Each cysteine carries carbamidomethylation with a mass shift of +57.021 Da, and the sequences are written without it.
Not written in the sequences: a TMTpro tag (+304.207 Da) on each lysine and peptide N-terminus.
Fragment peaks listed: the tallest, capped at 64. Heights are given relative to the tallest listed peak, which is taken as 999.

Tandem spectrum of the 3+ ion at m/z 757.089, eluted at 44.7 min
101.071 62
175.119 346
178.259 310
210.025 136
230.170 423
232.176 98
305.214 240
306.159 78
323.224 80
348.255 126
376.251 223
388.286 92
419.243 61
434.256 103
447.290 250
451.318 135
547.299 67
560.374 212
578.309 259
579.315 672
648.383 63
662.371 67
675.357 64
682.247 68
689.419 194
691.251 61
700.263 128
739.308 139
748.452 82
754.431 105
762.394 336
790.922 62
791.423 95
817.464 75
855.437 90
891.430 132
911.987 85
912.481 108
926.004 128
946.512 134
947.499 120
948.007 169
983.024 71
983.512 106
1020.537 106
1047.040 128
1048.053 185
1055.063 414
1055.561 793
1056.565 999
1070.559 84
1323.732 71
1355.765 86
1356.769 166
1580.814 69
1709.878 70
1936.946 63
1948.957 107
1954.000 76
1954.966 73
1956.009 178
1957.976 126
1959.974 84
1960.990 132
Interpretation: AALEQEKESQQLMR, 0.99
Molecular formula: C84[13C]14H167N23[15N]4O31S | Calculated mass: 2268.2393 Da | Intensity explained: 38% | Bond coverage: 13 of 13 | Protein match: Early endosome antigen 1 (Eea1, Q8BL66) | Residues the ladder does not order: none
Peak assignments: 175.12 -> y1 | 306.16 -> y2 | 419.24 -> y3 | 547.30 -> y4 | 675.36 -> y5 | 762.39 -> y6 | 891.43 -> y7 | 1323.73 -> y8 | 662.37 -> y8++ | 1580.81 -> y10 | 790.92 -> y10++ | 1709.88 -> y11 | 855.44 -> y11++ | 911.99 -> y12++ | 947.50 -> y13++ | 376.25 -> b1 | 447.29 -> b2 | 560.37 -> b3 | 689.42 -> b4 | 817.46 -> b5 | 946.51 -> b6 | 754.43 -> b8++ | 926.00 -> b11++ | 1048.05 -> b13++ | 348.26 -> a1 | 101.07 -> imm(Q) | 305.21 -> whole tag | 791.42 -> y10++ 13C | 912.48 -> y12++ 13C | 948.01 -> y13++ 13C

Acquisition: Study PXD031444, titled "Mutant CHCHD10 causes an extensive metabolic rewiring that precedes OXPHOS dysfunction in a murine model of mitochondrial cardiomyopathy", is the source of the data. organism=Mus musculus. Sample conditions: material: heart. The enzyme used for digestion was trypsin. How were the spectra acquired? On Orbitrap Fusion Lumos, using HCD.